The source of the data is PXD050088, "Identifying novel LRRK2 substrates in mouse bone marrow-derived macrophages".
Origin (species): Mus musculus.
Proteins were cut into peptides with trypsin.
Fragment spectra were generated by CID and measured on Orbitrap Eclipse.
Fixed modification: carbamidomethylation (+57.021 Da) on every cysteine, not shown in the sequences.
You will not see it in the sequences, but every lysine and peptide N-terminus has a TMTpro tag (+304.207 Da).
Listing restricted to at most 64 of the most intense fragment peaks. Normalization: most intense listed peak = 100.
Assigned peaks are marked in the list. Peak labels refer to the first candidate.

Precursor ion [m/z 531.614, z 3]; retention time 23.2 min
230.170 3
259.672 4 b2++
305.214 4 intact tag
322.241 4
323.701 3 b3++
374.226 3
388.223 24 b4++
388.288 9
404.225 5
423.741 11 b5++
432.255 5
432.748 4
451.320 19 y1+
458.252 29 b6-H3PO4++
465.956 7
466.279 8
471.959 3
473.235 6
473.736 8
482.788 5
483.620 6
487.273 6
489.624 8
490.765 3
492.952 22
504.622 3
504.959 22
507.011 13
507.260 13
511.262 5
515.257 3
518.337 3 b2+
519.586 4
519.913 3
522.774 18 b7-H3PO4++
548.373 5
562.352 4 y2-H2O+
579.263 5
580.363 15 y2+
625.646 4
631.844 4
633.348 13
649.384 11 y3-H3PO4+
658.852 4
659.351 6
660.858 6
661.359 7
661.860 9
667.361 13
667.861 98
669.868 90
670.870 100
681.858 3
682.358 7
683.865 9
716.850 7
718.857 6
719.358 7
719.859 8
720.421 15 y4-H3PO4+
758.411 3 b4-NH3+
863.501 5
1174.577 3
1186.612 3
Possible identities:
  GRQEAS[+79.9663]EK	0.99
Modified residues: phosphorylation on S6
Chemical formula: C51[13C]14H112N15[15N]4O24P
Theoretical neutral mass: 1591.8216 Da
Bonds covered: 6 of 7
Protein: Leucine-rich repeat-containing protein 47 (Lrrc47, Q505F5)
Residues: 271-278